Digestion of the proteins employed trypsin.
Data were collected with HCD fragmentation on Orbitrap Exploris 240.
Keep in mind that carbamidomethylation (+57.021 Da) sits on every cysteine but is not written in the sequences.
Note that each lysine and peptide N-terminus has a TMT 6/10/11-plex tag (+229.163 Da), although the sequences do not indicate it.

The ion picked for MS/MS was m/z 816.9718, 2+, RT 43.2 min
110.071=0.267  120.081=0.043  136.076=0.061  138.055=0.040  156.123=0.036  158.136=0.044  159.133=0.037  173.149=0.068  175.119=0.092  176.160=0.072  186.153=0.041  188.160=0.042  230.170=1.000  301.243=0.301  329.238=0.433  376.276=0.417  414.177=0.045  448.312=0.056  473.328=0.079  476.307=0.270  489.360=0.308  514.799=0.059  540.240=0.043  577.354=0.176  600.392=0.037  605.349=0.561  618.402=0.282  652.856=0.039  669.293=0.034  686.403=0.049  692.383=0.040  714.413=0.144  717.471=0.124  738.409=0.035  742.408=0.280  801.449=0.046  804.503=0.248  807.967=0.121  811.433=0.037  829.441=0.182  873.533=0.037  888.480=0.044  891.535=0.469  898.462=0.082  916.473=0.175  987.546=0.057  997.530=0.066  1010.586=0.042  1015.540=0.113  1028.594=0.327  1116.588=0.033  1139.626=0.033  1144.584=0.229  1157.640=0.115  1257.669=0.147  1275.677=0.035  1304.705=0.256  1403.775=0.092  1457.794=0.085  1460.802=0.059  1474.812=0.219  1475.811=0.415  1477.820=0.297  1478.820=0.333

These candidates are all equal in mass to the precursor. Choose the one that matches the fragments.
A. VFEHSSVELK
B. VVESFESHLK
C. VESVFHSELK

Select A (VFEHSSVELK).

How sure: 99%
Ions assigned: 230.170: whole tag, 605.349: b3, 891.535: y6, 329.238: b1, 376.276: y1, 1028.594: y7, 489.360: y2, 301.243: a1, 618.402: y3, 742.408: b4, 476.307: b2, 110.071: imm. H, 1304.705: y9, 804.503: y5, 1144.584: b8, 829.441: b5, 577.354: a3, 916.473: b6, 1257.669: b9, 714.413: a4, 717.471: y4, 807.967: precursor-H2O++, 1157.640: y8, 1015.540: b7, 898.462: b6-H2O, 997.530: b7-H2O, 514.799: y7++, 987.546: a7, 448.312: a2, 801.449: a5, 414.177: int. FEH, 888.480: a6, 120.081: imm. F, 1010.586: y7-H2O, 652.856: y9++, 600.392: y3-H2O, 811.433: b5-H2O, 1116.588: a8, 1139.626: y8-H2O